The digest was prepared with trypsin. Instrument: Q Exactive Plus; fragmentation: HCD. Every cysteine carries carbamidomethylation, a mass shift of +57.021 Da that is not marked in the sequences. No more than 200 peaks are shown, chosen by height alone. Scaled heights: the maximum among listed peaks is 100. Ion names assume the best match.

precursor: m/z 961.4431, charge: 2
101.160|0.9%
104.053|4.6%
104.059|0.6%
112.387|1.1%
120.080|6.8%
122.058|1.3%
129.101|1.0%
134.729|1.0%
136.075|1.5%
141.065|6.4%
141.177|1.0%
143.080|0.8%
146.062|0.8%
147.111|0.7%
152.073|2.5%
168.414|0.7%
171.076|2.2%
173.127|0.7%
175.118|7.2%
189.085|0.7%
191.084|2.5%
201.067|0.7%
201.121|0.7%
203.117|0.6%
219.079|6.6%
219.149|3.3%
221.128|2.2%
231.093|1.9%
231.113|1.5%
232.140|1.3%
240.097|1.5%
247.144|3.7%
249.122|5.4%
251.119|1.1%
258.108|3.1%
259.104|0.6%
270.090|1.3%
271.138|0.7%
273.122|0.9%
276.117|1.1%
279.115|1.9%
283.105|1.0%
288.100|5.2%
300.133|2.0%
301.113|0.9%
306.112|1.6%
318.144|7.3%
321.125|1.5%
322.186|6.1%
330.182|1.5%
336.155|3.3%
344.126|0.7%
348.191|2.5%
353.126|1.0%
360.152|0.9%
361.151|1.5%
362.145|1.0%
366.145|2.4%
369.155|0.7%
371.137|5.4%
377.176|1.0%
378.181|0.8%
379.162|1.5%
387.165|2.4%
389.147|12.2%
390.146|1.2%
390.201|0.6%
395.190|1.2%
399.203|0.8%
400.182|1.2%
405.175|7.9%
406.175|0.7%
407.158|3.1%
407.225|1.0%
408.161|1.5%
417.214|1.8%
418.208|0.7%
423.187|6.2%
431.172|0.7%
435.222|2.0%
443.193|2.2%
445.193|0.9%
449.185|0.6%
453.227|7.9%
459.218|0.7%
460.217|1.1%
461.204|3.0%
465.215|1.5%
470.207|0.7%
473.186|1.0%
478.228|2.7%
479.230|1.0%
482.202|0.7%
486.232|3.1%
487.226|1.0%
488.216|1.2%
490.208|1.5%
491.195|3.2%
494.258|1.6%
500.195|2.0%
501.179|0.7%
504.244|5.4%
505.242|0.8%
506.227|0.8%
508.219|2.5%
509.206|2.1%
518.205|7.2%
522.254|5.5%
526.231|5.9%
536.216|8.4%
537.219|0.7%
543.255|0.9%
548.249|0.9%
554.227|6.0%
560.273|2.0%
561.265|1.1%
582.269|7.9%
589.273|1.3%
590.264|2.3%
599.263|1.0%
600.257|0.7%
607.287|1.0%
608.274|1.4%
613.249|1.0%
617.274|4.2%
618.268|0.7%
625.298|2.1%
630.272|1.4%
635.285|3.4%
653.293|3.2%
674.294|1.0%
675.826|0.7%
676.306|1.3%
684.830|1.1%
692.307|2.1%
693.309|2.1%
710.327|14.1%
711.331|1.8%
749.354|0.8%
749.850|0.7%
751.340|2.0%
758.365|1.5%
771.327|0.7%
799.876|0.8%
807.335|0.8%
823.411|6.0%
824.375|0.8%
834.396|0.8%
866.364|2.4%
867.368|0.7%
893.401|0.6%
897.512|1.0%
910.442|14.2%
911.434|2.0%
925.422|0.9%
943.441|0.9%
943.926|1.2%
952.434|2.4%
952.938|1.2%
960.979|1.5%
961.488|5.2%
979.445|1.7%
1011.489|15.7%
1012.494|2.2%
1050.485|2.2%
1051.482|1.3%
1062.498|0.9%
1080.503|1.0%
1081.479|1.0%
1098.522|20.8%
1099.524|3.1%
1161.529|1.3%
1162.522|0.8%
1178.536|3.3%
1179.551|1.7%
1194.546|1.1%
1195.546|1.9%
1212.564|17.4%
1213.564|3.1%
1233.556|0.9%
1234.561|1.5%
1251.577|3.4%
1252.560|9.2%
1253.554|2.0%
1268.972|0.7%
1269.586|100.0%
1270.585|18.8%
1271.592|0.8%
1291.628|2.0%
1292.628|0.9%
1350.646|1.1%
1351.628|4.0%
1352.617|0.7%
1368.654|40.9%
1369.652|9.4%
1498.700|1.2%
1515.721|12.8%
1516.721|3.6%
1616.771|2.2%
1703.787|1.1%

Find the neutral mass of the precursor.
1920.872 Da. Working: subtract the proton mass 1.00728 from the m/z, then multiply by 2.

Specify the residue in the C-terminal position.
Arginine (R).

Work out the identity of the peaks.
- 175.118: y1
- 322.186: y2
- 453.227: y3
- 582.269: y4
- 823.411: y6
- 910.442: y7
- 1011.489: y8
- 1098.522: y9
- 1269.586: y11
- 1368.654: y12
- 684.830: y12(2+)
- 1515.721: y13
- 758.365: y13(2+)
- 1616.771: y14
- 1703.787: y15
- 219.079: b2
- 306.112: b3
- 407.158: b4
- 554.227: b5
- 653.293: b6
- 1212.564: b12
- 1080.503: y9-H2O
- 1251.577: y11-H2O
- 1252.560: y11-NH3
- 1350.646: y12-H2O
- 1351.628: y12-NH3
- 675.826: y12-H2O(2+)
- 1498.700: y13-NH3
- 749.354: y13-H2O(2+)
- 799.876: y14-H2O(2+)
- 201.067: b2-H2O
- 288.100: b3-H2O
- 389.147: b4-H2O
- 536.216: b5-H2O
- 635.285: b6-H2O
- 692.307: b7-H2O
- 807.335: b8-NH3
- 1194.546: b12-H2O
- 191.084: a2
- 379.162: a4
- 526.231: a5
- 625.298: a6
- 952.434: precursor-H2O(2+)
- 171.076: internal ST-H2O
- 173.127: internal SI-CO
- 189.085: internal ST
- 201.121: internal SI
- 219.149: internal FV-CO
- 221.128: internal TF-CO
- 231.113: internal TF-H2O
- 240.097: internal QE-H2O
- 247.144: internal FV
- 249.122: internal TF
- 251.119: internal MF-CO
- 258.108: internal QE
- 259.104: internal GNS
- 271.138: internal VGN
- 276.117: internal SST
- 279.115: internal MF
- 318.144: internal STF-H2O
- 330.182: internal TFV-H2O
- 336.155: internal STF
- 348.191: internal TFV
- 360.152: internal GNST
- 418.208: internal FVGN
- 423.187: internal SSTF
- 435.222: internal STFV
- 104.053: Imm-M
- 120.080: Imm-F
- 408.161: b4 isotope
- 537.219: b5-H2O isotope
- 749.850: y13-H2O(2+) isotope
- 952.938: precursor-H2O(2+) isotope
- 1012.494: y8 isotope
- 1099.524: y9 isotope
- 1213.564: b12 isotope
- 1253.554: y11-NH3 isotope
- 1270.585: y11 isotope
- 1271.592: y11 2nd isotope
- 1369.652: y12 isotope
- 1516.721: y13 isotope

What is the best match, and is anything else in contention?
{"MSSTFVGNSTSIQEMFR": "99%"}

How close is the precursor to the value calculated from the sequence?
The deviation from the calculated m/z of 961.4428 is +0.3 ppm.

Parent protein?
Tubulin beta chain (AXG93_4009s1200, A0A176W2B6), residues 363 to 379.

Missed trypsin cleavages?
None.

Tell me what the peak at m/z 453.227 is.
Identity of m/z 453.227: y3 - the last 3 residues (MFR), charge 1+.